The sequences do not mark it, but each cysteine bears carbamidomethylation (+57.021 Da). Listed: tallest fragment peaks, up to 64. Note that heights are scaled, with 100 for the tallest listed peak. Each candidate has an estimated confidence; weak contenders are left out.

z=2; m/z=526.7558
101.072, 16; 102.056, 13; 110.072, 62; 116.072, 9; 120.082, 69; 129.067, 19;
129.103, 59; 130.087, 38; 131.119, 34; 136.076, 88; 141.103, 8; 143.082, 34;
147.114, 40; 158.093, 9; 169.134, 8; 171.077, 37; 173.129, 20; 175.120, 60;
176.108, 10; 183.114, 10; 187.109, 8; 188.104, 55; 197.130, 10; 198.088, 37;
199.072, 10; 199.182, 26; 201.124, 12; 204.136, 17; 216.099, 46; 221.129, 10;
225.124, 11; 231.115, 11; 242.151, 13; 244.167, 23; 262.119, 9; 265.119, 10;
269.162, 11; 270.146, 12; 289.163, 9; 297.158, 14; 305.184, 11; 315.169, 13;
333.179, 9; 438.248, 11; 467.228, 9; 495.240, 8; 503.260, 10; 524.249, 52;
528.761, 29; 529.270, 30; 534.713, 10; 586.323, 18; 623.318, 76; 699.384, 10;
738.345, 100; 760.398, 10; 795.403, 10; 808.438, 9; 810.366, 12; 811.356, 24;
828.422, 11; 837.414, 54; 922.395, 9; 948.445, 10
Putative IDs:
- NTVDVGYER, near certain
Theoretical neutral mass: 1051.4934 Da; Cleavages seen: 6 of 8; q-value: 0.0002; Precursor neutral mass: 1051.497 Da; Order not shown by the fragments: N1-T2, Y7-E8
Explained peaks:
m/z 102.056: Imm-E
m/z 136.076: Imm-Y
m/z 158.093: y1-NH3
m/z 173.129: internal TV-CO
m/z 175.120: y1
m/z 183.114: internal TV-H2O
m/z 188.104: a2
m/z 198.088: b2-H2O
m/z 199.072: b2-NH3
m/z 201.124: internal TV
m/z 216.099: b2
m/z 297.158: b3-H2O
m/z 315.169: b3
m/z 467.228: y3
m/z 524.249: y4
m/z 529.270: b5
m/z 623.318: y5
m/z 738.345: y6
m/z 837.414: y7

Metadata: Sample origin: Candida albicans. Digestion: trypsin. The mass spectrometer used was LTQ Orbitrap Elite, with HCD as the fragmentation method.